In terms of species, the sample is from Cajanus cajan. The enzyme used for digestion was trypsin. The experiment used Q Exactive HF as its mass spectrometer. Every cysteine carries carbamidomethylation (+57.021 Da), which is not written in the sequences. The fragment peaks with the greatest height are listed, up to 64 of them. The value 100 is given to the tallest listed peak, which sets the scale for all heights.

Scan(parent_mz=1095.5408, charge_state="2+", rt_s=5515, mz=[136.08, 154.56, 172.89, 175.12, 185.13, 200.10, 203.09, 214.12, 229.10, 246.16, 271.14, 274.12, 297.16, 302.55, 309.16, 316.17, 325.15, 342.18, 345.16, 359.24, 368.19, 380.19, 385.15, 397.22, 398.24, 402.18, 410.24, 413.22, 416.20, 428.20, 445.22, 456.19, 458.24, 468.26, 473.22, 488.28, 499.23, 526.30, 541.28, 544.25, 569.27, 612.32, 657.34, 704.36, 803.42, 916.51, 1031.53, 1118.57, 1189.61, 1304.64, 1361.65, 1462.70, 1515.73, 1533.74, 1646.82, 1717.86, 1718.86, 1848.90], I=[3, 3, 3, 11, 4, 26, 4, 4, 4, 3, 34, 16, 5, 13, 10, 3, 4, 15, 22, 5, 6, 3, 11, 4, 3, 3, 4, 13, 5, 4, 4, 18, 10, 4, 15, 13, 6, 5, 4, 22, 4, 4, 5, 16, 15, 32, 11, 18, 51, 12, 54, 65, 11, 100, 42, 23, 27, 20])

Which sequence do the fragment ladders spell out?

Since the precursor at m/z 1095.5408 has charge 2+, its neutral mass is 2189.067 Da.

y series, read from the C-terminus, starting from water plus a proton (19.018):
y1 175.12: +156.10 = R
y2 246.16: +71.04 = A
y3 359.24: +113.08 = L/I
y4 488.28: +129.04 = E
y6 704.36: +216.08 = a gap consistent with D + T, or E + S
y7 803.42: +99.06 = V
y8 916.51: +113.09 = L/I
y9 1031.53: +115.02 = D
y10 1118.57: +87.04 = S
y11 1189.61: +71.04 = A
y12 1304.64: +115.03 = D
y13 1361.65: +57.01 = G
y14 1462.70: +101.05 = T
y15 1533.74: +71.04 = A
y16 1646.82: +113.08 = L/I
y17 1717.86: +71.04 = A
y18 1848.90: +131.04 = M
From the last y ion to the whole peptide (MH+): 341.17 = a gap, left open

The b ions, taken from the N-terminus, build up from a proton (1.007):
b2 200.10: +199.09 = a gap consistent with A + Q
b3 271.14: +71.04 = A
b4 342.18: +71.04 = A
b5 473.22: +131.04 = M
b6 544.25: +71.03 = A
b7 657.34: +113.09 = L/I

These steps get as far as <gap 199.09>AAMALATGDASDLV<gap 216.08>ELAR, leaving the gaps open. L is written for L/I.

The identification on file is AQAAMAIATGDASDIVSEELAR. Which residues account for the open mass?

- AQ: calculated 199.096, observed 199.09
- SE: calculated 216.075, observed 216.08
Whole peptide: calculated 2189.063 Da, measured 2189.067.

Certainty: 99%
Peak assignments:
175.12  y1
246.16  y2
359.24  y3
488.28  y4
704.36  y6
803.42  y7
916.51  y8
1031.53  y9
1118.57  y10
1189.61  y11
1304.64  y12
1361.65  y13
1462.70  y14
1533.74  y15
1646.82  y16
1717.86  y17
1848.90  y18
200.10  b2
271.14  b3
342.18  b4
473.22  b5
544.25  b6
657.34  b7
1515.73  y15-18
325.15  b4-17
456.19  b5-17
445.22  a5
185.13  AI internal
203.09  AM internal
274.12  AAM internal
316.17  MAI internal
345.16  AAMA internal
402.18  QAAM internal
1718.86  y17 M+1